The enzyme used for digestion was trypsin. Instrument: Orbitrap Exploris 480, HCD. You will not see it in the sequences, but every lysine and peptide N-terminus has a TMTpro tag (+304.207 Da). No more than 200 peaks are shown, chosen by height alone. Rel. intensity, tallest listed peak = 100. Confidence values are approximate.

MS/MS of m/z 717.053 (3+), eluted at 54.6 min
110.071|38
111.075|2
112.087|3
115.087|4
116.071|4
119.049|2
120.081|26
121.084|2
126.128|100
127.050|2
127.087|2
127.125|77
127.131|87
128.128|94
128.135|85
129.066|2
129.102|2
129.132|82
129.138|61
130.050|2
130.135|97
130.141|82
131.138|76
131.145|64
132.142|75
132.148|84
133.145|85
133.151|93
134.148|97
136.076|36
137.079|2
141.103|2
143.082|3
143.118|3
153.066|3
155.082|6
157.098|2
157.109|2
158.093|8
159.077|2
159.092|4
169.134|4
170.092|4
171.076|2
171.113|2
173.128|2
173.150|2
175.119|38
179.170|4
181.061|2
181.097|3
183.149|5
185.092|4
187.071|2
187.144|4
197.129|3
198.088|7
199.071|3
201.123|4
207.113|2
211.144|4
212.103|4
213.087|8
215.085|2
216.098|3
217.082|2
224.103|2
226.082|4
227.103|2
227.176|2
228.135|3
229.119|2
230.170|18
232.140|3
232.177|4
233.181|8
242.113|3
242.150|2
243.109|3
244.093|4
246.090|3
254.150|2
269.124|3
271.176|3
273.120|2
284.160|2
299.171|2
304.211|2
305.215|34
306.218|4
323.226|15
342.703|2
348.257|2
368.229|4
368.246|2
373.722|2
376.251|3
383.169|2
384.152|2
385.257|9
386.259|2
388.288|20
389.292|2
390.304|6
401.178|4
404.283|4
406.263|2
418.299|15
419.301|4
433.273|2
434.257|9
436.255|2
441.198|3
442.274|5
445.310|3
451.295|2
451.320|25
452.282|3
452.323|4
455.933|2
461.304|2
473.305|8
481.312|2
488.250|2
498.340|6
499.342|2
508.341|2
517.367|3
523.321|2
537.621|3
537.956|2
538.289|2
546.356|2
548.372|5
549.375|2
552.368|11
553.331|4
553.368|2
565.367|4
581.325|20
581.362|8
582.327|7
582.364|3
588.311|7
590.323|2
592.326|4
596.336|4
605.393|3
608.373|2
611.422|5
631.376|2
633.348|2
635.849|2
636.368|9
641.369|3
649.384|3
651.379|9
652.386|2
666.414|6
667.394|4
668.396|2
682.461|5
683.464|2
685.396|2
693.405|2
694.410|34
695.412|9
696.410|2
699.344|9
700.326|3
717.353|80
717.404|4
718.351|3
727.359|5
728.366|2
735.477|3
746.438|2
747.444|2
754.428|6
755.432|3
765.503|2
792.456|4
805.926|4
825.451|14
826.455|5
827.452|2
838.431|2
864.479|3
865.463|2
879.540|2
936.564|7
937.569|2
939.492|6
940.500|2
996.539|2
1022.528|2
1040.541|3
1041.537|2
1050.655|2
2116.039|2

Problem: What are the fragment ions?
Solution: 120.081 imm F, 121.084 imm F isotope, 126.128 reporter ion, 127.125 reporter ion, 127.131 reporter ion, 128.128 reporter ion, 128.135 reporter ion, 129.132 reporter ion, 129.138 reporter ion, 130.135 reporter ion, 130.141 reporter ion, 131.138 reporter ion, 131.145 reporter ion, 132.142 reporter ion, 132.148 reporter ion, 133.145 reporter ion, 133.151 reporter ion, 134.148 reporter ion, 305.215 intact tag, 306.218 intact tag isotope, 406.263 a1+, 434.257 b1+, 451.320 y1+, 452.323 y1+ isotope, 552.368 y2+, 553.331 a2+, 553.368 y2+ isotope, 581.325 b2+, 582.327 b2+ isotope, 649.384 y3-H2O+, 666.414 a3+, 667.394 y3+, 668.396 y3+ isotope, 694.410 b3+, 695.412 b3+ isotope, 696.410 b3+ 2nd isotope, 754.428 y4+, 755.432 y4+ isotope, 825.451 b4+, 826.455 b4+ isotope, 827.452 b4+ 2nd isotope, 864.479 y5-H2O+, 865.463 y5-NH3+, 939.492 b5+, 940.500 b5+ isotope, 1022.528 b6-H2O+, 1040.541 b6+, 1041.537 b6+ isotope

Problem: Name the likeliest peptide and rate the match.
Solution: EFLMNTLNQSDTK (confidence 99%)

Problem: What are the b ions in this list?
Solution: b1, b2, b3, b4, b5 and b6.

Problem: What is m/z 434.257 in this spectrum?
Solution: mz=434.257; ion=b1+; description=the first residue (E), charge 1+

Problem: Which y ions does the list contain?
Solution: y1, y2, y3 and y4.